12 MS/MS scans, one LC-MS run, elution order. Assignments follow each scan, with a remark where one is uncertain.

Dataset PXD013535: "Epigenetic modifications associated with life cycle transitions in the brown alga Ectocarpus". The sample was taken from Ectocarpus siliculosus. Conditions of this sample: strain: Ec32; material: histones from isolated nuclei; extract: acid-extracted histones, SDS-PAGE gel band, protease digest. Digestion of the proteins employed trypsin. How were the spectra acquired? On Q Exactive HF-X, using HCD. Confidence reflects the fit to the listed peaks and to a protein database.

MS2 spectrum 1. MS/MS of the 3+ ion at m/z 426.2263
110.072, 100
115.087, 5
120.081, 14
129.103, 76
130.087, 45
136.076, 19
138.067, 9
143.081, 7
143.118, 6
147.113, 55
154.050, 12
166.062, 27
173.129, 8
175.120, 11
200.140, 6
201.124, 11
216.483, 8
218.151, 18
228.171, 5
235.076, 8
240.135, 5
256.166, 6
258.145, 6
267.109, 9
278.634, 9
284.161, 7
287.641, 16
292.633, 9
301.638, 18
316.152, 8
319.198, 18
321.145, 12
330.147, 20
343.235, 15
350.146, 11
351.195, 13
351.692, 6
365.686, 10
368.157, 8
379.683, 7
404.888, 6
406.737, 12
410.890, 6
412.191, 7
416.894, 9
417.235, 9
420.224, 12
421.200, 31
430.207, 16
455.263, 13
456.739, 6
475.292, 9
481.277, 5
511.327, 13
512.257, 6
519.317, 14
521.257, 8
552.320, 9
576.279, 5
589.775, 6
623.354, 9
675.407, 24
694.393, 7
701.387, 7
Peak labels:
y1 +K	147.11
y2 +A	218.15
y3 +T	319.20
y5 +TV	519.32
y7 +GV	675.41
y8 2+ +H	406.74
y9 2+ +P	455.26
b1 +[Formyl]-H	166.06
b2 +T	267.11
b3 +T	368.16
b5 2+ +PH	301.64
b6 2+ +G	330.15
b7 2+ +V	379.68
b8 2+ +T	430.21
y1-H2O	129.10
y1-NH3	130.09
y2-H2O	200.14
y2-NH3	201.12
b3-H2O	350.15
b5-H2O 2+	292.63
b6-H2O 2+	321.15
b8-H2O 2+	421.20
b10-H2O 2+	521.26
a1	138.07
prec-H2O 3+	420.22
internal GVT-H2O	240.14
internal GVT	258.15
immonium H	110.07
Leading candidate: [Formyl]-HTTPHGVTVTAK
Est. probability: 0.85
Cleavages seen: 11 of 11
Precursor neutral mass: 1275.657 Da

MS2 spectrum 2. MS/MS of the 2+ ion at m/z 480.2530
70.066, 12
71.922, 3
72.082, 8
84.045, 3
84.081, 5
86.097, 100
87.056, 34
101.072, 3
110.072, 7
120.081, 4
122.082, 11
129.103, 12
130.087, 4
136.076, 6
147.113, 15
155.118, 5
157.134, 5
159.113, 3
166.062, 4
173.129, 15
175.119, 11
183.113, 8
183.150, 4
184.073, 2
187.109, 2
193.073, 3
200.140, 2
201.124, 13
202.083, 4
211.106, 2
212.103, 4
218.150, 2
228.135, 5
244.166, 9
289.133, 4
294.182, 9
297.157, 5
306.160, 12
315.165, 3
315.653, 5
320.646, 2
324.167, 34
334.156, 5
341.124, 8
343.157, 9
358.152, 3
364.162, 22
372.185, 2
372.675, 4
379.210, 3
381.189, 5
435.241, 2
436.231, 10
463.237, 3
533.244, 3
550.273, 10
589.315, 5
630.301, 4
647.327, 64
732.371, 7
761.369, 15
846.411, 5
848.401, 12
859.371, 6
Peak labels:
y1 +K	147.11
y2 +P	244.17
y6	732.37
y7 +N	846.41
b2 +IN	228.14
b3 +S	315.17
y1-H2O	129.10
y1-NH3	130.09
b2-NH3	211.11
b3-H2O	297.16
a2	200.14
immonium P	70.07
immonium K-NH3	84.08
immonium L/I	86.10
immonium N	87.06
Leading candidate: INSC[Propionamide]NLPK
Est. probability: 0.70
Precursor neutral mass: 958.491 Da

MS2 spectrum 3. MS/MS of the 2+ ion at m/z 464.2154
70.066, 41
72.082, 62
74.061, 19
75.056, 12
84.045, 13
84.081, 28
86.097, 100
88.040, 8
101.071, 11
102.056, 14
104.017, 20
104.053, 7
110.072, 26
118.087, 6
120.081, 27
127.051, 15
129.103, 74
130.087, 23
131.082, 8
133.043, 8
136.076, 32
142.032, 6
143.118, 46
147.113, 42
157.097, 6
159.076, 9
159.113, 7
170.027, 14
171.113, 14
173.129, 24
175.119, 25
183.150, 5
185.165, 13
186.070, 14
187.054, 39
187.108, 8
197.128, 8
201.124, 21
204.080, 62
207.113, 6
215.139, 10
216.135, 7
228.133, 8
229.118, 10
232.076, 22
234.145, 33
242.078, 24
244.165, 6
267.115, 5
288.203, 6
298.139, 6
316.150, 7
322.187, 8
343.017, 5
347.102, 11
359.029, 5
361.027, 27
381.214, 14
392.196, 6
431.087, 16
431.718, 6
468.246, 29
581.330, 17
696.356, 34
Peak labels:
y1 +K	147.11
y2 +S	234.15
y3 +F	381.21
y4 +S	468.25
y5 +I	581.33
y6 +D	696.36
b2 +GC[Propionamide]	232.08
b3 +D	347.10
y1-H2O	129.10
y1-NH3	130.09
y2-H2O	216.14
a2	204.08
internal DIS-H2O	298.14
internal DIS	316.15
immonium K-NH3	84.08
immonium L/I	86.10
immonium D	88.04
immonium F	120.08
Leading candidate: GC[Propionamide]DISFSK
Est. probability: 0.35
Could also be: GC[Propionamide]DLSFSK 0.35
Precursor neutral mass: 926.416 Da

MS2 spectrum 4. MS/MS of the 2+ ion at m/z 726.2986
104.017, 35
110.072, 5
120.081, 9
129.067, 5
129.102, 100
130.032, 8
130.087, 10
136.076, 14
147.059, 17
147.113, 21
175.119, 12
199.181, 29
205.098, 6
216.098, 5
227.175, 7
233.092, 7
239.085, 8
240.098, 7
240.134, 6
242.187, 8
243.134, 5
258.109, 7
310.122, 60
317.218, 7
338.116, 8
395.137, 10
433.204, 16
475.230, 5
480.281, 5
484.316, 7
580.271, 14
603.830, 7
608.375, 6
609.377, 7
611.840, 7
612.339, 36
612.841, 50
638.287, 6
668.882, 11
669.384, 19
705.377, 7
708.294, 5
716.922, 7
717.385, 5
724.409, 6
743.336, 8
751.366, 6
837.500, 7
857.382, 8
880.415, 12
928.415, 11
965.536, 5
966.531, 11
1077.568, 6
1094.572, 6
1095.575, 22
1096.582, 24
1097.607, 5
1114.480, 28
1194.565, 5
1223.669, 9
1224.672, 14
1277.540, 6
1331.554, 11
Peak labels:
y1 +K	147.11
y4 +GND	433.20
y5 +F	580.27
y6 +Y	743.34
y7 +N	857.38
y8 +A	928.42
y10 +GE	1114.48
y11 +Y	1277.54
b2 +C[Propionamide]Y	338.12
b3 +G	395.14
y1-H2O	129.10
y1-NH3	130.09
a1	147.06
a2	310.12
internal GEA-H2O	240.10
internal GEA	258.11
immonium F	120.08
immonium Y	136.08
Leading candidate: C[Propionamide]YGEANYFGNDK
Est. probability: 0.90
Cleavages seen: 9 of 11
Precursor neutral mass: 1450.583 Da

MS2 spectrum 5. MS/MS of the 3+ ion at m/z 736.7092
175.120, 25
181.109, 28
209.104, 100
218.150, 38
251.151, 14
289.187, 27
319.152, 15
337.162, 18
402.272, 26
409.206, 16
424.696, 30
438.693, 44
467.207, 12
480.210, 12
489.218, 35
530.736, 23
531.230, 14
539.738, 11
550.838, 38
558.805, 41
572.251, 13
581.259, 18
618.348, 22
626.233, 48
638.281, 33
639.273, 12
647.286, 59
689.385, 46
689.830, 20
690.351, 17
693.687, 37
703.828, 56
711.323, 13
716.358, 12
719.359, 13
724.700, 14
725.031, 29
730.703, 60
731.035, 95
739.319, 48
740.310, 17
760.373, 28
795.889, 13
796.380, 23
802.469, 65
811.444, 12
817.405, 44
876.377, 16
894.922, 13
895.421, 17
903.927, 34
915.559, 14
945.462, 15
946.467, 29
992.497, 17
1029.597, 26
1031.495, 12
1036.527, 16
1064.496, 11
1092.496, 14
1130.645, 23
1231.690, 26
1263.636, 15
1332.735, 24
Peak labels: no ion series assigned
Leading candidate: no reliable match
Precursor neutral mass: 2207.106 Da

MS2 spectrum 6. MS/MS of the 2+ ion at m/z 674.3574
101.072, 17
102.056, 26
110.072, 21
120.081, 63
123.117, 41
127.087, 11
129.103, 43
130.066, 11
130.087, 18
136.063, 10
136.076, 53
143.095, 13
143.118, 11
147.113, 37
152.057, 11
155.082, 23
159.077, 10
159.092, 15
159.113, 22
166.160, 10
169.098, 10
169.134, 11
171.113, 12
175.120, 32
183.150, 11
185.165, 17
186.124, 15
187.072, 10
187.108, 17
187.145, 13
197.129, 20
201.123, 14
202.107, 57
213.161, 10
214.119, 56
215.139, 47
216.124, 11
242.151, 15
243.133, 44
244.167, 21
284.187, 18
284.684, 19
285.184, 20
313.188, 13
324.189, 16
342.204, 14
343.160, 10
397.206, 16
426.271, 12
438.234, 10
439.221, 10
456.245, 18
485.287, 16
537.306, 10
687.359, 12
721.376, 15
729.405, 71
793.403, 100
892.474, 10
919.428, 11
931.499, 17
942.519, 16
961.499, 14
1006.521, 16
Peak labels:
y1 +R	175.12
y6	793.40
y6 2+	397.21
y7 +V	892.47
y8 +N	1006.52
b2 +Q[Deamidated]L	243.13
b3 +V	342.20
b4 +N	456.25
y6-CH4SO	729.41
y8-CH4SO	942.52
b3-H2O	324.19
b4-H2O	438.23
b4-NH3	439.22
b5-H2O	537.31
a1	102.06
a2	215.14
internal VNV	313.19
internal LVNV	426.27
immonium Q	101.07
immonium F	120.08
Leading candidate: Q[Deamidated]LVNVPQFM[Oxidation]VR
Est. probability: 0.95
Cleavages seen: 5 of 10
Precursor neutral mass: 1346.700 Da

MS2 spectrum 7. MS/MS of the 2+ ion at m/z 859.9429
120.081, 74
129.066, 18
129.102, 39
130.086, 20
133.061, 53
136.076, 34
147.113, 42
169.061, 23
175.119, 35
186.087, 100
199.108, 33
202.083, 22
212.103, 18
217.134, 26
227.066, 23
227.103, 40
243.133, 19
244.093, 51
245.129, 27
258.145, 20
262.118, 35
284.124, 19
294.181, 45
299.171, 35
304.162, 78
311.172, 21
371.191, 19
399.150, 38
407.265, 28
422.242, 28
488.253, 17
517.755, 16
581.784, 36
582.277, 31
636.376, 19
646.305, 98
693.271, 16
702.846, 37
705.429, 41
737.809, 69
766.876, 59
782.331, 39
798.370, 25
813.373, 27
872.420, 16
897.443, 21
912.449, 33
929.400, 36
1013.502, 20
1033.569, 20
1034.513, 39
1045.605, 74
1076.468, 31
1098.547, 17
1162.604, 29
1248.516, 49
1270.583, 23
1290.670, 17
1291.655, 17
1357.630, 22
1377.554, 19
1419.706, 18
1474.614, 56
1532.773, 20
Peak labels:
y1 +K	147.11
y2 +F	294.18
y3 +L	407.27
y6 +GQI	705.43
y9 +DNV	1033.57
y10 +E	1162.60
y11 +Q	1290.67
y12 +E	1419.71
b2 +GQ	186.09
b3 +L	299.17
y1-H2O	129.10
y1-NH3	130.09
b2-NH3	169.06
b7-H2O	782.33
internal QLE	371.19
immonium F	120.08
Leading candidate: GQLEQEDNVGQILFK as its M+1 isotope
Est. probability: 0.99
Cleavages seen: 9 of 14
Precursor neutral mass: 1717.871 Da (M+1 peak)

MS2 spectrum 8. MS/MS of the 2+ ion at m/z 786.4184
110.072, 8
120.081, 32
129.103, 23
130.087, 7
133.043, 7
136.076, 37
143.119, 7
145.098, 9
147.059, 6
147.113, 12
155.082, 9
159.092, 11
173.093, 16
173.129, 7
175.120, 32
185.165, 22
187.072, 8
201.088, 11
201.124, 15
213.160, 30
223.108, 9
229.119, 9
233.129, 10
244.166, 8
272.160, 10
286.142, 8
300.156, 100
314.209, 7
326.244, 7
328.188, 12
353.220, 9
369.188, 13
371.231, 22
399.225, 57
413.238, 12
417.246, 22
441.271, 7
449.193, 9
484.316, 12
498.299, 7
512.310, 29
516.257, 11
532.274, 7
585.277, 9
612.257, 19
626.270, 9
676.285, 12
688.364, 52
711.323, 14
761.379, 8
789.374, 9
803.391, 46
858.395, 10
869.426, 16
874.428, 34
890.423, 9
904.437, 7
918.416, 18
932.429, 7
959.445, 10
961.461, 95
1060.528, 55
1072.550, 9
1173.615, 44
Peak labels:
y1 +R	175.12
y3 +LE	417.25
y4 +D	532.27
y6 +GV	688.36
y7 +N[Deamidated]	803.39
y8 +A	874.43
y9 +S	961.46
y10 +V	1060.53
y11 +L	1173.62
b2 +AD	187.07
b3 +L	300.16
b4 +V	399.23
b5 +L	512.31
a3	272.16
a4	371.23
a5	484.32
internal LV-CO	185.17
internal DL-CO	201.12
internal LV	213.16
internal DL	229.12
internal LVL	326.24
internal DLV	328.19
internal DLVL	441.27
Leading candidate: ADLVLVSAN[Deamidated]GVDLER
Est. probability: 0.99
Cleavages seen: 11 of 14
Precursor neutral mass: 1570.822 Da

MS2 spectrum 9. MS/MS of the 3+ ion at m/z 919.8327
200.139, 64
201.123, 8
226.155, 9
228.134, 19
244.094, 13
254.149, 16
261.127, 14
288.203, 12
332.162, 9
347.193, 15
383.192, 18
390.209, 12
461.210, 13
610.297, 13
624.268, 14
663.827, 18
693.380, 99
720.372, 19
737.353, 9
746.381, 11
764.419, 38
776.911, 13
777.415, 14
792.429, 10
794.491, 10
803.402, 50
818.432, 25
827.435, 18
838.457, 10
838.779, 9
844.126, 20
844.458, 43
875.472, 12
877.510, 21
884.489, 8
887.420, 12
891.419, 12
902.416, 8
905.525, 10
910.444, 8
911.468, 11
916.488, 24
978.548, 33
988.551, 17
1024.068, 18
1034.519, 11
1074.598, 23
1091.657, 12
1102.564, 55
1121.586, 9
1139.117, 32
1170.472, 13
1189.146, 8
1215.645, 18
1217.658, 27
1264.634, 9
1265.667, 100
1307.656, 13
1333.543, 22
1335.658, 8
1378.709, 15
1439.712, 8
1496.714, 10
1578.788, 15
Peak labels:
y7	693.38
y7 2+	347.19
y8 +A	764.42
y9 +L	877.51
y10 +T	978.55
y15 2+	794.49
y18 2+ +C[Propionamide]VD	988.55
y19 2+ +A	1024.07
y20 2+ +T	1074.60
y21 2+ +E	1139.12
y24 2+ +PGV	1265.67
y24 3+	844.13
b2 +NL	228.13
b12 2+	663.83
b13 +L	1439.71
b13 2+	720.37
a2	200.14
internal PGV	254.15
internal PGVE	383.19
y24 3+ isotope	844.46
Leading candidate: NLPGVETAC[Propionamide]VDRLNLLTLAPGGHIGR
Est. probability: 0.40
Precursor neutral mass: 2756.476 Da

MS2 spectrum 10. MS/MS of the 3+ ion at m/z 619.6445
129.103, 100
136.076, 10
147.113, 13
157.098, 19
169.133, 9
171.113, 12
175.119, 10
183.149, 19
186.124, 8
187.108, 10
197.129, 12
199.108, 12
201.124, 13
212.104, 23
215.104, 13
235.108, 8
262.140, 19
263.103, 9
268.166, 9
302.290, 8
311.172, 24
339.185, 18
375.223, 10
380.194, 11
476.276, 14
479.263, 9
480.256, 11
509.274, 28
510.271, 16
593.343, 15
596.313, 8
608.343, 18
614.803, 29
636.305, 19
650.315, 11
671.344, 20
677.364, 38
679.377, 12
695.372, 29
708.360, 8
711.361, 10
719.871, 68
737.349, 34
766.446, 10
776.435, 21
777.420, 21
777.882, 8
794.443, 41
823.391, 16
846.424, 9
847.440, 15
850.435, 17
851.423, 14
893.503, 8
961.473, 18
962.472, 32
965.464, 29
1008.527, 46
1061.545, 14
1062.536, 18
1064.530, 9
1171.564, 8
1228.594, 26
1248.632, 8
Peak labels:
y1 +R	175.12
y5	593.34
y6 +D	708.36
y7 +D	823.39
y10 +YGK	1171.56
y11 +G	1228.59
y11 2+	614.80
y12 2+ +L	671.34
y13 2+ +P	719.87
b2 +GV	157.10
y13-NH3 2+	711.36
a2	129.10
internal PLG	268.17
immonium Y	136.08
Leading candidate: GVFDPLGYGKDDASLFR
Est. probability: 0.99
Cleavages seen: 9 of 16
Precursor neutral mass: 1855.912 Da
Specificity: one end was not made by the enzyme

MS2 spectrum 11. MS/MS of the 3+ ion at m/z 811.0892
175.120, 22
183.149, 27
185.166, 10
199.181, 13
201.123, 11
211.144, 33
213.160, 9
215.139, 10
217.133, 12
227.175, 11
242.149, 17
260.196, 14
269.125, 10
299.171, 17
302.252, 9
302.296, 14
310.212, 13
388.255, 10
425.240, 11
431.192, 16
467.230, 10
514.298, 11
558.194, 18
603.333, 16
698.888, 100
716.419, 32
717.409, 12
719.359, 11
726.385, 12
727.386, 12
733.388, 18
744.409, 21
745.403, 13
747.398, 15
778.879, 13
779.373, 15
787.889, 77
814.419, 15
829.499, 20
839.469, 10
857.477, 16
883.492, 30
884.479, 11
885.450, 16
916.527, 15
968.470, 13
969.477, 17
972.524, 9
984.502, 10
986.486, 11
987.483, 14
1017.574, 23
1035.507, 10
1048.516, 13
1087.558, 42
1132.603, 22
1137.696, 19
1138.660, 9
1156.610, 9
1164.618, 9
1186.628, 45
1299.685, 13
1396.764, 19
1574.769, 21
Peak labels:
y2 +LK	260.20
y5 +DEV	603.33
y6 +I	716.42
y7 +L	829.50
y8 +S	916.53
y9 +T	1017.57
y10 +D	1132.60
y14	1574.77
y14 2+	787.89
b2 +IQ	242.15
b3 +G	299.17
b8	744.41
y14-H2O 2+	778.88
y14-NH3 2+	779.37
b8-H2O	726.39
b9-H2O	839.47
internal PGN	269.13
internal PGNC[Propionamide]D	558.19
Leading candidate: IQGIGAGFIPGNC[Propionamide]DTSLIDEVLK
Est. probability: 0.70
Precursor neutral mass: 2430.246 Da

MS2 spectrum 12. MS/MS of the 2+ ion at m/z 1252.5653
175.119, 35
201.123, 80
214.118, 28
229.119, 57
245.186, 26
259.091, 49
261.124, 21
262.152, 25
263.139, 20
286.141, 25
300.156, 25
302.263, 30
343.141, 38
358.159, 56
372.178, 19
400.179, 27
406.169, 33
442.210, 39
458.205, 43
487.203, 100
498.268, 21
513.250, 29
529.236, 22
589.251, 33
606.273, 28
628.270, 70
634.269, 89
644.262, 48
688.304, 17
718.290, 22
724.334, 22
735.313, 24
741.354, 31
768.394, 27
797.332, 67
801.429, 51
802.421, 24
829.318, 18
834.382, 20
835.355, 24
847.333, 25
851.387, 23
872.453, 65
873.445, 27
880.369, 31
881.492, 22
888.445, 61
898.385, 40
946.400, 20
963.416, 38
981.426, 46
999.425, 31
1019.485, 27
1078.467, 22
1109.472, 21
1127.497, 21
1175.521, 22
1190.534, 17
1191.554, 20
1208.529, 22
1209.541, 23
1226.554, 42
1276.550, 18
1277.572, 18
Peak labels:
y2 +LI	245.19
y8	872.45
y9 +M[Oxidation]	1019.49
y11 +EE	1277.57
b2 +DI	229.12
b3 +E	358.16
b4 +E	487.20
b5 +F	634.27
b6 +Y	797.33
b7 +T	898.39
b8 +T	999.43
b10 +QV	1226.55
b7-H2O	880.37
b8-H2O	981.43
b9-H2O	1109.47
a2	201.12
a5	606.27
internal VAD	286.14
internal ADL	300.16
internal PMN	343.14
internal IEE	372.18
internal NVAD	400.18
internal PMNV	442.21
internal PMNVA	513.25
internal PMNVAD	628.27
Leading candidate: DIEEFYTTQVEEM[Oxidation]PMNVADLI as its M+1 isotope
Est. probability: 0.50
Could also be: DIEEFYTTQVEEMPM[Oxidation]NVADLI as its M+1 isotope 0.40
Precursor neutral mass: 2503.116 Da (M+1 peak)